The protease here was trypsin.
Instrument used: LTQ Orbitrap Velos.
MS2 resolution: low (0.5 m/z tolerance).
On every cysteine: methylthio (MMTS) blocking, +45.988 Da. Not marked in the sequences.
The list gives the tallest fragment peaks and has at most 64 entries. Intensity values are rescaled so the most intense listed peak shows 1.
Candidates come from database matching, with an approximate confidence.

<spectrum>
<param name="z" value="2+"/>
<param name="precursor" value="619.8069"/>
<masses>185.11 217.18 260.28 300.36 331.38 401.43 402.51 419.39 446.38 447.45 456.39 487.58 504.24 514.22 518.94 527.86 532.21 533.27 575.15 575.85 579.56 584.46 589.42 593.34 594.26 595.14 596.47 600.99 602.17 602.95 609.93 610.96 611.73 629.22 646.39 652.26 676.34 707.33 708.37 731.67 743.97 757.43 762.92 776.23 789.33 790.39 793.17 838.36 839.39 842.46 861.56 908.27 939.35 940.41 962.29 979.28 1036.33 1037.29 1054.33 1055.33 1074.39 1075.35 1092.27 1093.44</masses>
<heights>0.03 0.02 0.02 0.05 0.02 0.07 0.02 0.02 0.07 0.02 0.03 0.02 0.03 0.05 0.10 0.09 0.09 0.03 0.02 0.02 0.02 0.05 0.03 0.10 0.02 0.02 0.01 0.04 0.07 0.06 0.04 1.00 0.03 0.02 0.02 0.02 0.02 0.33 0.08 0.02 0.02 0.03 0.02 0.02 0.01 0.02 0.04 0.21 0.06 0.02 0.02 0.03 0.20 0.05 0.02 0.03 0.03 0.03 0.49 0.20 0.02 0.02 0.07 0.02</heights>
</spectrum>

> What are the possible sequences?
ALDTMNFDALK
Est. probability: 0.99
Other possibilities: none found

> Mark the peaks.
610.96: prec-H2O++; 1054.33: y9; 707.33: y6; 838.36: y7; 1055.33: y9 iso1; 939.35: y8; 593.34: y5; 518.94: y9-H2O++; 532.21: b5; 527.86: y9++; 708.37: y6 iso1; 446.38: y4; 1092.27: b10; 839.39: y7 iso1; 514.22: b5-H2O; 940.41: y8 iso1; 584.46: y10++; 793.17: b7; 1036.33: y9-H2O; 908.27: b8; 185.11: b2; 979.28: b9; 533.27: b5 iso1; 504.24: a5; 1074.39: b10-H2O; 646.39: b6; 1093.44: b10 iso1; 594.26: y5 iso1; 776.23: b7-NH3; 260.28: y2; 447.45: y4 iso1

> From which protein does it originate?
Polyadenylate-binding protein (BEMITA_LOCUS9316, A0A9P0F645), residues 70 to 80.

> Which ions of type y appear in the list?
y2, y4, y5, y6, y7, y8, y9 and y10.